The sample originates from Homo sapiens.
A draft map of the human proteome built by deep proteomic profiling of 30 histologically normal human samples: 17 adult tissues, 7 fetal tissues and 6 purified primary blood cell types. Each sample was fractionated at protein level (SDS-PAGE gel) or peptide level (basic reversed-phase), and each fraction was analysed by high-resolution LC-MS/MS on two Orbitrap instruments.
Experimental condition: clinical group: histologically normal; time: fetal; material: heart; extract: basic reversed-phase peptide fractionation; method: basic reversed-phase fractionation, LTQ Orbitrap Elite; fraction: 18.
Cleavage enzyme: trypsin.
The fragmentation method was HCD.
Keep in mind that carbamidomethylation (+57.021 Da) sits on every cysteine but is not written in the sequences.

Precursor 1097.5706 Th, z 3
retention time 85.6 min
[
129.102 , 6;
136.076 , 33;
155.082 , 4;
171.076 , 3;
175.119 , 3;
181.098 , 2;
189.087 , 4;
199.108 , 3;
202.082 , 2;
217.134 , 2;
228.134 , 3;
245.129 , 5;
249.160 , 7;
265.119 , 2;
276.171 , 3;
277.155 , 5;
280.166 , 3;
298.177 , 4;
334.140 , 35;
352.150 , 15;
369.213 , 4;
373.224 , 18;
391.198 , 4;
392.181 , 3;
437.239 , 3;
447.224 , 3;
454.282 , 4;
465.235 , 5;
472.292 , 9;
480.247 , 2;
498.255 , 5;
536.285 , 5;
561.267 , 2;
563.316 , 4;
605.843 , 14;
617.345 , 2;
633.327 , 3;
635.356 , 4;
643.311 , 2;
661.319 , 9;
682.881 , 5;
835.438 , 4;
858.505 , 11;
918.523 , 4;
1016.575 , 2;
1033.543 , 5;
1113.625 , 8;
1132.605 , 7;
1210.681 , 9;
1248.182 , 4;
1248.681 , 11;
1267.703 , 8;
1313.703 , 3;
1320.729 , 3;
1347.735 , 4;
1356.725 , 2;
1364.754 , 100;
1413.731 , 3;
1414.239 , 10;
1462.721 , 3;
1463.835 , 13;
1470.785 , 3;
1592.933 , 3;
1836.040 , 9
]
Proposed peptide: STYLNSEPTVAQ(deam)YPFKVPGPPGTPVVTLSSR 0.98
Formula: C150H232N36O47; Mass error: +0.9 ppm; Bond coverage: 15 of 30; Protein match: Titin (TTN, Q8WZ42); Protein's organism: Homo sapiens; Observed mass: 3289.690 Da; Order not fixed by the main ion series: S1-T2, S6-E7, P8-Y13, P14-K16, G22-T23, P24-V26, T27-S30
What each peak is: immonium Y at 136.076, int(PG) at 155.082, b2-H2O at 171.076, y1 at 175.119, int(PT-H2O) at 181.098, b2 at 189.087, int(PT) at 199.108, int(NS) at 202.082, int(PF-CO) at 217.134, int(LN) at 228.134, int(PF) at 245.129, int(YL-CO) at 249.160, int(TY) at 265.119, int(FK) at 276.171, int(YL) at 277.155, int(PTV-H2O) at 280.166, int(PTV) at 298.177, b3-H2O at 334.140, b3 at 352.150, int(PTVA) at 369.213, int(PFK) at 373.224, int(YLN) at 391.198, a4 at 437.239, b4-H2O at 447.224, b4 at 465.235, int(PFKV) at 472.292, int(PTVAQ(deam)) at 498.255, int(YPFK) at 536.285, b5-H2O at 561.267, y5 at 563.316, y12^2+ at 605.843, int(PTVAQ(deam)Y) at 661.319, y14^2+ at 682.881, y8 at 858.505, y18^2+ at 918.523, y10 at 1016.575, y11 at 1113.625, y12 at 1210.681, y24^2+ at 1248.681, y13 at 1267.703, y14-NH3 at 1347.735, y26^2+ at 1356.725, y14 at 1364.754, y27^2+ at 1413.731, y15 at 1463.835, y18 at 1836.040